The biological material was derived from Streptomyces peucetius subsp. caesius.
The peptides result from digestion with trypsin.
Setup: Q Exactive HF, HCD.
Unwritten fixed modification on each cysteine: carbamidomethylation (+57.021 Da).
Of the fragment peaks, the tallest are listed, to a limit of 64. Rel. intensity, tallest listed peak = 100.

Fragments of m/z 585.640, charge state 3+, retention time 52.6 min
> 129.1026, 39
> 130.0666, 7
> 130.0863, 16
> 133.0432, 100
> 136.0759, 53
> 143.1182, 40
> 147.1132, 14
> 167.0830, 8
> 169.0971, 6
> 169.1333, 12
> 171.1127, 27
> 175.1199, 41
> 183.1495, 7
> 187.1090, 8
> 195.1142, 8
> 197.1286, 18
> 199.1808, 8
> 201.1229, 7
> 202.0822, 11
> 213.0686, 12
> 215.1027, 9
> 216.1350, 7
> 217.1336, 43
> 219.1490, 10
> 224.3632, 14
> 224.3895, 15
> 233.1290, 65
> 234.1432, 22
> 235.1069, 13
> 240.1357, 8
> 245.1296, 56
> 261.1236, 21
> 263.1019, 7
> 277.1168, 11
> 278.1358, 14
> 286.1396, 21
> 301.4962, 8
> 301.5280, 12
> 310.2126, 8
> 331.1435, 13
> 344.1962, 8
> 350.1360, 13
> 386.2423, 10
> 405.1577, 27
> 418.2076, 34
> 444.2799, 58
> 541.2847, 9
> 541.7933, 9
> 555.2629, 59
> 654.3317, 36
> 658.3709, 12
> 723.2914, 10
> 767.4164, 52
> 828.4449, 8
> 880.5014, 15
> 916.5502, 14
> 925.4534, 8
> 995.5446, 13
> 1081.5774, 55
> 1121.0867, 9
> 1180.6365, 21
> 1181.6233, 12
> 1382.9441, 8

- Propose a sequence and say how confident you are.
  1. AVCPFVSNILVHGADR (99%)

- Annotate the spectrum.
  imm. C(cam) (133.0432), y5 (555.2629), y10 (1081.5774), y7 (767.4164), y1 (175.1199), a2 (143.1182), y6 (654.3317), y4 (418.2076), b2 (171.1127), int. CPF (405.1577), y11 (1180.6365), y8 (880.5014), y5²⁺ (278.1358), b3 (331.1435), int. PFV (344.1962)

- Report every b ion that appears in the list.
  b2 and b3.

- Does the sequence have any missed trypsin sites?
  The peptide contains none.